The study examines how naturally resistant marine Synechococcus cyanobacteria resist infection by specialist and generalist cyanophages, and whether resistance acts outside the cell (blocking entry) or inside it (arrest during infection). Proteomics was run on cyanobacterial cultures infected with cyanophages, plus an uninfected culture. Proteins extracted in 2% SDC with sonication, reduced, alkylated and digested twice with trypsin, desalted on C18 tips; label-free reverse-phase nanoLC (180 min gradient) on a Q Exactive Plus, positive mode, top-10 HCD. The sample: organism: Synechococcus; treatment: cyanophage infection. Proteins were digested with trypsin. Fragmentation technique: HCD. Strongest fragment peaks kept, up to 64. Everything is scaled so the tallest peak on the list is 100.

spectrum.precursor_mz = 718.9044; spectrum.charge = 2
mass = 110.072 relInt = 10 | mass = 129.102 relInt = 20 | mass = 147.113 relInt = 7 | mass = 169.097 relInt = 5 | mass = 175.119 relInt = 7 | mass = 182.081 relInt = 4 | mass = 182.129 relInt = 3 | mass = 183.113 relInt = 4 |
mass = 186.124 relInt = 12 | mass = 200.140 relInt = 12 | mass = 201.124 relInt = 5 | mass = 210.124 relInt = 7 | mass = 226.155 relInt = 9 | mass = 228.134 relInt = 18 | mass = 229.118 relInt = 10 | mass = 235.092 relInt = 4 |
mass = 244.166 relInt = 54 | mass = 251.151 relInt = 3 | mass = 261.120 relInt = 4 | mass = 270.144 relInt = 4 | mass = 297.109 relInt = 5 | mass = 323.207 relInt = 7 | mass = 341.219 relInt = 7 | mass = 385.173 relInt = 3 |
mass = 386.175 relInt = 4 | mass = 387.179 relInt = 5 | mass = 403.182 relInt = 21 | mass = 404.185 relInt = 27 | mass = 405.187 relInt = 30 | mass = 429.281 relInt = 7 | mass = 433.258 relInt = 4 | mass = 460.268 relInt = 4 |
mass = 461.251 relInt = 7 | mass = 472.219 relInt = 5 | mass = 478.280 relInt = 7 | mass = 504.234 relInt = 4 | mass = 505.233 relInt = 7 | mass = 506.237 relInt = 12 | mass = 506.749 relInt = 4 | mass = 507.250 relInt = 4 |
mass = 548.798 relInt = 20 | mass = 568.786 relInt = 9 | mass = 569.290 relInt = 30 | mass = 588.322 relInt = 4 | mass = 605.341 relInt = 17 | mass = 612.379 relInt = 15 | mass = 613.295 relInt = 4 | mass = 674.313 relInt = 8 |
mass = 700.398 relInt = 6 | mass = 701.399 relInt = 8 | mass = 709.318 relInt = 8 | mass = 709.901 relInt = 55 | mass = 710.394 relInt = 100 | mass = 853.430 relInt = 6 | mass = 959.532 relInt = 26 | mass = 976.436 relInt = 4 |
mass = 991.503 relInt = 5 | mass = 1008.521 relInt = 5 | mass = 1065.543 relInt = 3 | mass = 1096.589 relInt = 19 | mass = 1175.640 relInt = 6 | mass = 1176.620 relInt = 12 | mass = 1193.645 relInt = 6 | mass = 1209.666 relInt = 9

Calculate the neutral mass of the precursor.
Computed: 1435.794 Da. Method: (m/z − 1.00728) × 2.

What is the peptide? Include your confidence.
1. QVIHGTSWVGKPK (99%)

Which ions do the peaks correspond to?
147.113 y1+; 244.166 y2+; 429.281 y4+; 959.532 y9+; 1096.589 y10+; 548.798 y10++; 1209.666 y11+; 605.341 y11++; 228.134 b2+; 341.219 b3+; 478.280 b4+; 1008.521 b9+; 1065.543 b10+; 1193.645 b11+; 129.102 y1-H2O+; 226.155 y2-H2O+; 210.124 b2-H2O+; 323.207 b3-H2O+; 460.268 b4-H2O+; 461.251 b4-NH3+; 991.503 b9-NH3+; 1175.640 b11-H2O+; 1176.620 b11-NH3+; 588.322 b11-H2O++; 200.140 a2+; 709.901 prec-H2O++; 710.394 prec-NH3++; 186.124 internal GK; 251.151 internal IH; 110.072 H immonium

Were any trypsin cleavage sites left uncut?
The peptide contains none.